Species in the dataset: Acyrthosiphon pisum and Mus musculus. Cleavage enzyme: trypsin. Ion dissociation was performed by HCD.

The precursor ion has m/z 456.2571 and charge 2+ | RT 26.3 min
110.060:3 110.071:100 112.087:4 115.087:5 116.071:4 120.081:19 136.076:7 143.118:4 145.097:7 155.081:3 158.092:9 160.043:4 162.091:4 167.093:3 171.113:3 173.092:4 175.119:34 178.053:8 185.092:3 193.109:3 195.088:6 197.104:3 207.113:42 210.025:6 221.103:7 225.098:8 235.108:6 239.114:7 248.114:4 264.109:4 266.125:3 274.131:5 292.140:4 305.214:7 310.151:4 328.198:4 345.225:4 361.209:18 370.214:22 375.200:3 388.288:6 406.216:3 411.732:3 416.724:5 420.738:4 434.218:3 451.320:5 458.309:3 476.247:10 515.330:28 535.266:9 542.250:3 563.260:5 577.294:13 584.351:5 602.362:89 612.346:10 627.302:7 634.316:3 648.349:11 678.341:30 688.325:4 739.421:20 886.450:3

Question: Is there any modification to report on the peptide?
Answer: No reportable modification.

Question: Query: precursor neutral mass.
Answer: 910.500 Da, i.e. (m/z − 1.00728) × 2.

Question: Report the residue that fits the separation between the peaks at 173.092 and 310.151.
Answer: For a gap of 137.059, the match is histidine (H), with residue mass 137.059.

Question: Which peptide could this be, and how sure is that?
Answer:
1. ATHSGLGLR, secure

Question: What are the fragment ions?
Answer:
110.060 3 ?
110.071 100 immonium H
112.087 4 immonium R-NH3
115.087 5 ?
116.071 4 ?
120.081 19 ?
136.076 7 ?
143.118 4 int. GL-CO
145.097 7 a2
155.081 3 b2-H2O
158.092 9 y1-NH3
160.043 4 ?
162.091 4 ?
167.093 3 ?
171.113 3 int. GL
173.092 4 b2
175.119 34 y1
178.053 8 ?
185.092 3 ?
193.109 3 ?
195.088 6 ?
197.104 3 int. HS-CO
207.113 42 ?
210.025 6 ?
221.103 7 int. TH-H2O
225.098 8 int. HS
235.108 6 ?
239.114 7 int. TH
248.114 4 ?
264.109 4 ?
266.125 3 ?
274.131 5 ?
292.140 4 b3-H2O
305.214 7 ?
310.151 4 b3
328.198 4 y3-NH3
345.225 4 y3
361.209 18 y7-H2O++
370.214 22 y7++
375.200 3 ?
388.288 6 ?
406.216 3 ?
411.732 3 y8-H2O++
416.724 5 ?
420.738 4 y8++
434.218 3 ?
451.320 5 ?
458.309 3 y4
476.247 10 ?
515.330 28 y5
535.266 9 ?
542.250 3 ?
563.260 5 ?
577.294 13 ?
584.351 5 y6-H2O
602.362 89 y6
612.346 10 ?
627.302 7 ?
634.316 3 ?
648.349 11 ?
678.341 30 ?
688.325 4 ?
739.421 20 y7
886.450 3 ?